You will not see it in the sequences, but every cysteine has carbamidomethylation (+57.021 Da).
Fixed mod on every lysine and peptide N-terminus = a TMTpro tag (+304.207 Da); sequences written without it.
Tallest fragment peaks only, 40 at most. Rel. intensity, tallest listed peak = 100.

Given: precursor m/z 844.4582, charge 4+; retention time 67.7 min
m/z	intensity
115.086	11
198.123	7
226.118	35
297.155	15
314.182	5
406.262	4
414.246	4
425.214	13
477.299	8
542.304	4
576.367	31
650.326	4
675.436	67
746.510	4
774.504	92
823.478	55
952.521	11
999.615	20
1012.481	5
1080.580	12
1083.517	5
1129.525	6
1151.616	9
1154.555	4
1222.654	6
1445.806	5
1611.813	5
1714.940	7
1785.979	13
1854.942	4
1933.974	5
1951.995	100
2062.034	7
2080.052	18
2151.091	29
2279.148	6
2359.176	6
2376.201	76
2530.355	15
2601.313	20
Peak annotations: nothing assigned
Leading candidate: not identified
Neutral mass: 3373.804 Da

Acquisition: Origin (species): Rattus norvegicus. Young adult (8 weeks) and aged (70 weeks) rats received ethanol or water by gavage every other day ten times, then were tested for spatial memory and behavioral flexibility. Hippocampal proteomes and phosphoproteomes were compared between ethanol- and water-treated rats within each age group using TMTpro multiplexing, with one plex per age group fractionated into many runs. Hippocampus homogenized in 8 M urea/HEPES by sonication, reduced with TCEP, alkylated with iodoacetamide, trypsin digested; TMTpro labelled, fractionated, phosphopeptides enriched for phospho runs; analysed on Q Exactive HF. Enzyme used for proteolysis: trypsin. Acquired on Q Exactive HF.